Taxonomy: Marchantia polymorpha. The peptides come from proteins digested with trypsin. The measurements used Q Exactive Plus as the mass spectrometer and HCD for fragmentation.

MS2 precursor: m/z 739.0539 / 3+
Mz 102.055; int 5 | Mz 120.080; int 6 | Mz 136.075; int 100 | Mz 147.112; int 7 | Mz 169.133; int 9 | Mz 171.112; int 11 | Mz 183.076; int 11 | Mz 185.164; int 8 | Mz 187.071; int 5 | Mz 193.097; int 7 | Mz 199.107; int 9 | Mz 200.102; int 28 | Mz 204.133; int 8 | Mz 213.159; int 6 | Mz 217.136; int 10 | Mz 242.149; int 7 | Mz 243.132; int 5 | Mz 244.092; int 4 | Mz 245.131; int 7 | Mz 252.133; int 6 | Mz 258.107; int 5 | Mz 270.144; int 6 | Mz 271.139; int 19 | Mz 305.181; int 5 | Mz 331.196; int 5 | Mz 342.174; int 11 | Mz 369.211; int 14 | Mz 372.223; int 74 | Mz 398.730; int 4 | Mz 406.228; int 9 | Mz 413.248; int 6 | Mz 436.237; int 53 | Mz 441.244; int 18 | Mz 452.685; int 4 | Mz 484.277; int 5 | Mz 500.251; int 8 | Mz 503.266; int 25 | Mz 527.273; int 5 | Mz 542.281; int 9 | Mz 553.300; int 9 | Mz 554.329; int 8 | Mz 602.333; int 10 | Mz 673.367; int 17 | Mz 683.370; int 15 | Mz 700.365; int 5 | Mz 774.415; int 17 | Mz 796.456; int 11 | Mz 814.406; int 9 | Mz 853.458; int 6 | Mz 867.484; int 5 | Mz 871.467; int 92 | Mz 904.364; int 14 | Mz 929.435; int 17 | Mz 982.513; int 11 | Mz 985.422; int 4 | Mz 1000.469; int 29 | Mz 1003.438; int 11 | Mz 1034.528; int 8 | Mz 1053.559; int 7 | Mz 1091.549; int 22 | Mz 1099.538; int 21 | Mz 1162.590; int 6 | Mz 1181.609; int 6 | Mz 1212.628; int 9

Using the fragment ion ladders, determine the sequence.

The precursor appears at m/z 739.0539 with charge 3+; its neutral mass is 2214.140 Da.

y ions in order from the C-terminus, measured from water plus a proton (19.018):
y1 147.112: +128.094 = K
y2 204.133: +57.021 = G
y4 372.223: +168.090 = a gap (could be A + P, in either order)
y5 503.266: +131.043 = M
y6 602.333: +99.067 = V
y7 673.367: +71.034 = A
y8 774.415: +101.048 = T
y9 871.467: +97.052 = P
y10 1034.528: +163.061 = Y
y11 1091.549: +57.021 = G
y12 1162.590: +71.041 = A
Remaining mass between the last y ion and MH+: 1052.56 = residues left unassigned

b ladder (N-terminus first), start = proton (1.007):
b2 200.102: +199.095 = a gap (could be A + Q, in either order)
b3 271.139: +71.037 = A
b4 342.174: +71.035 = A
b5 441.244: +99.070 = V
b6 554.329: +113.085 = L/I
b7 683.370: +129.041 = E
b8 796.456: +113.086 = L/I
b9 867.484: +71.028 = A
b10 982.513: +115.029 = D
b11 1053.559: +71.046 = A
b ion 1181.609: +128.050 = a gap (could be Q, or A + G, in either order)

From these steps alone: <gap 199.095>AAVLELADAAGYPTAVM<gap 168.090>GK. Leu and Ile weigh the same, so both are written L.

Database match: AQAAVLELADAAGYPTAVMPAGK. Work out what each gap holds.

AQ weighs 199.096, for the gap of 199.095.
PA weighs 168.090, for the gap of 168.090.
The whole peptide comes to 2214.135 Da, against 2214.140 measured.

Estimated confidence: firm
Fragment matches: y1 at 147.11, y2 at 204.13, y4 at 372.22, y5 at 503.27, y5 2+ at 252.13, y6 at 602.33, y7 at 673.37, y8 at 774.42, y9 at 871.47, y9 2+ at 436.24, y10 at 1034.53, y11 at 1091.55, y12 at 1162.59, b2 at 200.10, b3 at 271.14, b4 at 342.17, b5 at 441.24, b6 at 554.33, b7 at 683.37, b8 at 796.46, b9 at 867.48, b10 at 982.51, b11 at 1053.56, b13 at 1181.61, y9-H2O at 853.46, b2-NH3 at 183.08, a5 at 413.25, int AV at 171.11, int VL-CO at 185.16, int AD at 187.07, int PT at 199.11, int VL at 213.16, int AAV at 242.15, int LE at 243.13, int ADA at 258.11, int PTA at 270.14, int PTAV at 369.21, int PTAVM at 500.25, imm. E at 102.06, imm. Y at 136.08